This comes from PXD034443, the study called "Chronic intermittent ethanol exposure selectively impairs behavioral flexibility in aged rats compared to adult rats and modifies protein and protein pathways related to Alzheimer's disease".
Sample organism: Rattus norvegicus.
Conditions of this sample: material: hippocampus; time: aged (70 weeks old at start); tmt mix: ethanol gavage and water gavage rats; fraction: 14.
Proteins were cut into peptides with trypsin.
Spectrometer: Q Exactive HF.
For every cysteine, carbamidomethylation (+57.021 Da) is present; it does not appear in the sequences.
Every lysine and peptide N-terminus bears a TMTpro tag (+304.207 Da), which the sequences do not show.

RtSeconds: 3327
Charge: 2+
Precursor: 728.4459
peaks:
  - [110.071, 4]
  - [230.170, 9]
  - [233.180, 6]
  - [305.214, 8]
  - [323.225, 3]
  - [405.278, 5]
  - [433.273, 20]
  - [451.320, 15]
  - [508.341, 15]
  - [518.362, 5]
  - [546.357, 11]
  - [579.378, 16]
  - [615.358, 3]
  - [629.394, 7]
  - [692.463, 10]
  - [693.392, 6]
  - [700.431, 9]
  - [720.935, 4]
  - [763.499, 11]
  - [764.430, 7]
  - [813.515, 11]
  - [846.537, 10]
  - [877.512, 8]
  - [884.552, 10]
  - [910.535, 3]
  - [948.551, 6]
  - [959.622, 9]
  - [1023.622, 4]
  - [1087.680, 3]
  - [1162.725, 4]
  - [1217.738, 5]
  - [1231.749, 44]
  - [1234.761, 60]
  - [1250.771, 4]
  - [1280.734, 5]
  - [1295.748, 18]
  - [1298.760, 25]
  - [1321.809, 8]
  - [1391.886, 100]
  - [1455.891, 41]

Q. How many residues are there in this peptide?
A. Its length is 8 residues.

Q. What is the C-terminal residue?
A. Lysine, K.

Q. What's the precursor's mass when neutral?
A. 1454.877 Da, which is the difference m/z − 1.00728 multiplied by 2.

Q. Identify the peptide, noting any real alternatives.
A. QLM(ox)ALAGK, 99%

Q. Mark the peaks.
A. y(1) at 451.320, y(2) at 508.341, y(3) at 579.378, y(4) at 692.463, y(5) at 763.499, y(6) at 910.535, y(7) at 1023.622, b(1) at 433.273, b(2) at 546.357, b(3) at 693.392, b(4) at 764.430, b(5) at 877.512, b(6) at 948.551, y(6)-CH4SO at 846.537, y(7)-CH4SO at 959.622, b(3)-CH4SO at 629.394, b(4)-CH4SO at 700.431, b(5)-CH4SO at 813.515, b(6)-CH4SO at 884.552, a(1) at 405.278, a(2) at 518.362, precursor at 1455.891, tag ion at 305.214

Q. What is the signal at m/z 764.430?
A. Peak m/z 764.430 -> b(4): the first 4 residues (QLMA), charge 1+.

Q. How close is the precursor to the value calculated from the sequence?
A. With a calculated m/z of 728.4461, the error comes to -0.3 ppm.